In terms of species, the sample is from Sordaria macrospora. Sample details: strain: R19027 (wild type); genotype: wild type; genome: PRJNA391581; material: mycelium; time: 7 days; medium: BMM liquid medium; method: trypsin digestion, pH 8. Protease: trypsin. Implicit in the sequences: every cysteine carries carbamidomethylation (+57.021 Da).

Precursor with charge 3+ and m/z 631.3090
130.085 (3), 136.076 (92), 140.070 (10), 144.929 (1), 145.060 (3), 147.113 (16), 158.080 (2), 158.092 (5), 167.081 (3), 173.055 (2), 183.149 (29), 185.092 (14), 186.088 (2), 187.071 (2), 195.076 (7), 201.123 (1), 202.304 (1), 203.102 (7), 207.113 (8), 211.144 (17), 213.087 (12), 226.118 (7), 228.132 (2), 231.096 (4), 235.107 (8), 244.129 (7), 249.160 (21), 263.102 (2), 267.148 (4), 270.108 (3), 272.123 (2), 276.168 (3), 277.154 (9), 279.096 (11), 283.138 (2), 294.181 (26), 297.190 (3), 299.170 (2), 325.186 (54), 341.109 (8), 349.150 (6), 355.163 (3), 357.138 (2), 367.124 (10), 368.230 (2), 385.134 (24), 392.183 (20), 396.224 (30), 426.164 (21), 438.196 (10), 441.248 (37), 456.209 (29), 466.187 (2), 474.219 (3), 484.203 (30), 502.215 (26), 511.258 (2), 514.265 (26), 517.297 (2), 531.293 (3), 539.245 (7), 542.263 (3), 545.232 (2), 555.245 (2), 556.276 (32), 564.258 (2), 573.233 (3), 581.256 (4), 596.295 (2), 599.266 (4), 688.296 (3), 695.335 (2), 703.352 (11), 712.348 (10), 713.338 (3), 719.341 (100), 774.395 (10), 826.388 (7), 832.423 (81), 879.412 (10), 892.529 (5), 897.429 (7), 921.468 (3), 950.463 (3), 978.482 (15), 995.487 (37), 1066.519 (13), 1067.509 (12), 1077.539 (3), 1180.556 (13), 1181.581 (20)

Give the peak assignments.
y5: 719.341
Imm-Y: 136.076
y6: 832.423
internal-PLN: 325.186
y3: 441.248
y7: 995.487
y4: 556.276
internal-PLNA: 396.224
b5-18: 484.203
internal-PL-28: 183.149
b5: 502.215
y2: 294.181
b4-18: 385.134
internal-YDF: 426.164
internal-IYD: 392.183
internal-PL: 211.144
y1: 147.113
y8: 1066.519
y9: 1180.556
b2-18: 213.087
internal-YD: 279.096
b7: 712.348
b9-18: 879.412
y2-17: 277.154
internal-AY-28: 207.113
internal-AY: 235.107
y4-17: 539.245
b8: 826.388
b9: 897.429
a2: 203.102
internal-NAY: 349.150
internal-NA-28: 158.092
b2: 231.096
b6-18: 581.256
b6: 599.266
internal-YDFF: 573.233
internal-N(+0.98)G-28: 145.060
y1-17: 130.085
y2-18: 276.168
a5: 474.219
internal-AYIY: 511.258
internal-YIYD: 555.245
internal-DF: 263.102
internal-NA: 186.088
internal-LNA: 299.170
internal-N(+0.98)GV: 272.123
internal-LN: 228.132
internal-N(+0.98)G: 173.055

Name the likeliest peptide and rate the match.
{"ETN(+0.98)GVPLNAYIYDFFK": "good"}

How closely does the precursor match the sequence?
Error +0.6 ppm vs. calculated m/z 631.3086.